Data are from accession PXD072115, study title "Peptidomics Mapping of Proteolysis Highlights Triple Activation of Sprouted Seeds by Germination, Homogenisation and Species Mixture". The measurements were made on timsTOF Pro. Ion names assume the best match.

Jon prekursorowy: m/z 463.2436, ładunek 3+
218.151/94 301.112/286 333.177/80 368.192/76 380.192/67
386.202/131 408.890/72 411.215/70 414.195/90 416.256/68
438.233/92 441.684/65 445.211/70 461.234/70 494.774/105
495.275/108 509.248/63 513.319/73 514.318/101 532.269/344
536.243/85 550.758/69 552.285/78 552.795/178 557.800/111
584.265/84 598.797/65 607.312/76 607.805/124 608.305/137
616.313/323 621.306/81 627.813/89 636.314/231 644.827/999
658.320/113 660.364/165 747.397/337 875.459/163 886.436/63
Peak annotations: y2 +AK (218.151) | y3 +D (333.177) | y4 +Q (461.234) | y5 +A (532.269) | y6 +K (660.364) | y7 +S (747.397) | y8 +Q (875.459) | y8^2+ (438.233) | y9^2+ +I (494.774) | y10^2+ +D (552.285) | y11^2+ +Q (616.313) | y11^3+ (411.215) | y12^2+ +G (644.827) | b12^2+ (621.306) | y11-18^2+ (607.312) | y11-17^2+ (607.805) | y12-17^2+ (636.314) | int GQD (301.112) | int GQDI (414.195) | y9^2+ iso1 (495.275) | y11-17^2+ iso1 (608.305)
Peptide: VGQDIQSKAQDAK
Estimated confidence: 99%
Competing matches: none
Modified residues: none; Chemical formula: C57H98N18O22; Precursor mass error: -1.0 ppm; Share of listed intensity explained: 71%; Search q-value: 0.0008; Protein: P24 oleosin-like (LOC101492171, A0A1S2XSP2); Position in protein: 173-185; Observed mass: 1386.709 Da; Peptide ends: one end was not made by the enzyme; Stretches of unproven order: none